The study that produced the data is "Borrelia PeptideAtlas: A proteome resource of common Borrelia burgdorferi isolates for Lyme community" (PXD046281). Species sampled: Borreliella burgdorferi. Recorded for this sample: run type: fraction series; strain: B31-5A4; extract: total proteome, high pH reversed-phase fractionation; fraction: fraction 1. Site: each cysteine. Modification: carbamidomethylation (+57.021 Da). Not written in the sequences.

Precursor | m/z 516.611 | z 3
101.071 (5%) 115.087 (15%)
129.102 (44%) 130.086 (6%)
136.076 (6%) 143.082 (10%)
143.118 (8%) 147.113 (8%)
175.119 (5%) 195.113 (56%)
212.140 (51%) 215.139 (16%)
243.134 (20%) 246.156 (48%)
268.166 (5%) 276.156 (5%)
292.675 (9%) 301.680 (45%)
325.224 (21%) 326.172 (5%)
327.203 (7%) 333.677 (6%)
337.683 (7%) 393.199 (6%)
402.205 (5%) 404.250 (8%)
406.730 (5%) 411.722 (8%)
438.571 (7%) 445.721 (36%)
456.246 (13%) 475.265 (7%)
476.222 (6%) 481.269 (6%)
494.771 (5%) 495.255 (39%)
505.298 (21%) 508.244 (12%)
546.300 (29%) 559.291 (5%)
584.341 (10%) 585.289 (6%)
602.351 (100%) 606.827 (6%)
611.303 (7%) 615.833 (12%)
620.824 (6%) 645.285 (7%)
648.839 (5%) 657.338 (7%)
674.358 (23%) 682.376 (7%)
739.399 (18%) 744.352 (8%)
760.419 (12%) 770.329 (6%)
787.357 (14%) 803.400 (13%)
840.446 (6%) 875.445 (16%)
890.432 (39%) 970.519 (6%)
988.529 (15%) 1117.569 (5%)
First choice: [Acetyl]-KM[Oxidation]LELDGTPTKEK
Confidence in the match: 90%
Alternative assignments: none close
Mods: acetylation on the N-terminus and oxidation on M2; Elemental formula: C66H114N16O24S; Calculated monoisotopic mass: 1546.7913 Da; Bond coverage: 10 of 12; Precursor neutral mass: 1546.811 Da; Order taken from the database: K1-M2, G7-T8
Identified fragments:
y5 602.351
y5++ 301.680
y1-H2O 129.102
y4 505.298
y8 875.445
y9 988.529
internal PTKE 456.246
y7 760.419
y11++ 615.833
y5-H2O 584.341
y5-H2O++ 292.675
y3 404.250
y1 147.113
a1 143.118
internal PTK 327.203
y11-H2O++ 606.827
y1-NH3 130.086
y9-H2O 970.519
y10++ 559.291
y10 1117.569
y9++ 494.771
y2 276.156